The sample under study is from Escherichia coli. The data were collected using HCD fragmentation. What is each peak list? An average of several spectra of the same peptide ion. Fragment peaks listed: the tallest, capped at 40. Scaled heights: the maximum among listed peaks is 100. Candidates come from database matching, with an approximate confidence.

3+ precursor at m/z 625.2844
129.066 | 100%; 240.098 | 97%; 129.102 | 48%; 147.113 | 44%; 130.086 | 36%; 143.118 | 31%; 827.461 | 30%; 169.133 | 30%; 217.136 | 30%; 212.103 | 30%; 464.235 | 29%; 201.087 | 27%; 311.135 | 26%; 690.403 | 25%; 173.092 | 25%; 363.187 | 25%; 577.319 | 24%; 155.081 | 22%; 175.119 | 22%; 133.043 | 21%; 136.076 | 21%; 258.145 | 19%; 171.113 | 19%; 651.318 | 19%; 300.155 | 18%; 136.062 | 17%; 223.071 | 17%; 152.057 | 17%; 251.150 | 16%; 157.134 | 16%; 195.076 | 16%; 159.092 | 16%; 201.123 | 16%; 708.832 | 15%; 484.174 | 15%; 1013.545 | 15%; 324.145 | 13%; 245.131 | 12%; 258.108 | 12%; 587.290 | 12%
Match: EQAEDGAC(+57.02)WHLLTSEK [99%]
Bond coverage: 11 of 15
Order not shown by the fragments: E1-Q2, A3-E4, G6-A7, S14-E15
Ions assigned: 147.113 (y1), 363.187 (y3), 464.235 (y4), 577.319 (y5), 690.403 (y6), 827.461 (y7), 1013.545 (y8), 587.290 (y9++), 651.318 (y11++), 708.832 (y12++), 258.108 (b2), 129.102 (y1-H2O), 130.086 (y1-NH3), 258.145 (y2-H2O), 173.092 (y3-H2O++), 240.098 (b2-H2O), 311.135 (b3-H2O), 129.066 (int GA), 201.087 (int AE), 251.150 (int HL), 324.145 (int WH), 484.174 (int C(+57.02)WH), 133.043 (imm C(cam)), 159.092 (imm W)